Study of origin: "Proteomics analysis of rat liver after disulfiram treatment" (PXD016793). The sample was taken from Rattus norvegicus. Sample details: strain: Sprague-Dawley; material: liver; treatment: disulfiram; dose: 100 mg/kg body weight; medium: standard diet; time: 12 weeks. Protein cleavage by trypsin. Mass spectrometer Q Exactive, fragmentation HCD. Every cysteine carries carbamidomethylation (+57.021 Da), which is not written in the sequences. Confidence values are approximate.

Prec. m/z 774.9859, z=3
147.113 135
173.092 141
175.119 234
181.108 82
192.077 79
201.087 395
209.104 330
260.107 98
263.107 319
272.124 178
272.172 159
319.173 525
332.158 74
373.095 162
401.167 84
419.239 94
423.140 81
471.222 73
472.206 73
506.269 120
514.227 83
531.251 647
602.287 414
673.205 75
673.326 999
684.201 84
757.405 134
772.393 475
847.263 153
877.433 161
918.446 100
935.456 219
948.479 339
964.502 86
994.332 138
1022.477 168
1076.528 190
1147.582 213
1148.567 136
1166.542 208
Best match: AHHDLGYFYGSSYVAAPDGSR, carrying an iron(III) ion in place of three protons (+52.911 Da) at an undetermined site
Est. probability: 90%
Other contenders: -
Protein's organism: Rattus norvegicus
Assigned peaks: 175.119 is y1, 181.108 is a2, 209.104 is b2, 319.173 is y3, 514.227 is y5-NH3, 531.251 is y5, 602.287 is y6, 673.326 is y7, 684.201 is b6, 772.393 is y8, 847.263 is b7, 935.456 is y9, 994.332 is b8, 1022.477 is y10, 1166.542 is y12